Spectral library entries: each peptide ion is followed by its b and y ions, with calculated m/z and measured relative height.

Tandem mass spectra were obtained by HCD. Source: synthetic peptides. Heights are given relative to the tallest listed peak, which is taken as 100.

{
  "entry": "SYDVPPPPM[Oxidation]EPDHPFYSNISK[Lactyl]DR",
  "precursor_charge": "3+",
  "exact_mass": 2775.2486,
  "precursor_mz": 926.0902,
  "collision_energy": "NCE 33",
  "msms": [
  {"mz": 175.119, "intensity": 69, "annotation": "y1"},
  {"mz": 251.103, "intensity": 33, "annotation": "b2"},
  {"mz": 290.146, "intensity": 5, "annotation": "y2"},
  {"mz": 366.130, "intensity": 100, "annotation": "b3"},
  {"mz": 577.294, "intensity": 10, "annotation": "y4"},
  {"mz": 649.822, "intensity": 11, "annotation": "y10^2"},
  {"mz": 690.378, "intensity": 4, "annotation": "y5"},
  {"mz": 718.352, "intensity": 5, "annotation": "y11^2"},
  {"mz": 804.421, "intensity": 5, "annotation": "y6"},
  {"mz": 891.453, "intensity": 15, "annotation": "y7"},
  {"mz": 1010.957, "intensity": 6, "annotation": "y16^2"},
  {"mz": 1054.516, "intensity": 19, "annotation": "y8"},
  {"mz": 1059.484, "intensity": 31, "annotation": "y17^2"},
  {"mz": 1108.010, "intensity": 17, "annotation": "y18^2"},
  {"mz": 1156.536, "intensity": 24, "annotation": "y19^2"},
  {"mz": 1201.585, "intensity": 7, "annotation": "y9"},
  {"mz": 1298.638, "intensity": 21, "annotation": "y10"},
  {"mz": 1435.696, "intensity": 28, "annotation": "y11"},
  {"mz": 1647.776, "intensity": 11, "annotation": "y13"}
]
}

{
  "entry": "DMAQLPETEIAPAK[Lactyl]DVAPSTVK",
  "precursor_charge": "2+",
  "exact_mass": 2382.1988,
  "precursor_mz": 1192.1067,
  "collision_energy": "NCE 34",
  "msms": [
  {"mz": 247.075, "intensity": 72, "annotation": "b2"},
  {"mz": 318.112, "intensity": 71, "annotation": "b3"},
  {"mz": 446.170, "intensity": 63, "annotation": "b4"},
  {"mz": 531.314, "intensity": 69, "annotation": "y5"},
  {"mz": 559.254, "intensity": 27, "annotation": "b5"},
  {"mz": 602.351, "intensity": 32, "annotation": "y6"},
  {"mz": 628.348, "intensity": 39, "annotation": "y12^2"},
  {"mz": 816.446, "intensity": 25, "annotation": "y8"},
  {"mz": 1184.652, "intensity": 100, "annotation": "y11"},
  {"mz": 1255.689, "intensity": 53, "annotation": "y12"},
  {"mz": 1368.773, "intensity": 28, "annotation": "y13"}
]
}

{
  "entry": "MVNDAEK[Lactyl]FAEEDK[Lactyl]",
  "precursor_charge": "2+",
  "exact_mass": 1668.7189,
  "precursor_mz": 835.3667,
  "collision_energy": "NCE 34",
  "msms": [
  {"mz": 231.116, "intensity": 62, "annotation": "b2"},
  {"mz": 463.203, "intensity": 43, "annotation": "y3"},
  {"mz": 592.246, "intensity": 56, "annotation": "y4"},
  {"mz": 663.283, "intensity": 81, "annotation": "y5"},
  {"mz": 663.291, "intensity": 81, "annotation": "y10^2"},
  {"mz": 810.352, "intensity": 100, "annotation": "y6"},
  {"mz": 1010.468, "intensity": 92, "annotation": "y7"},
  {"mz": 1078.487, "intensity": 82, "annotation": "b9"},
  {"mz": 1139.510, "intensity": 54, "annotation": "y8"},
  {"mz": 1210.547, "intensity": 61, "annotation": "y9"}
]
}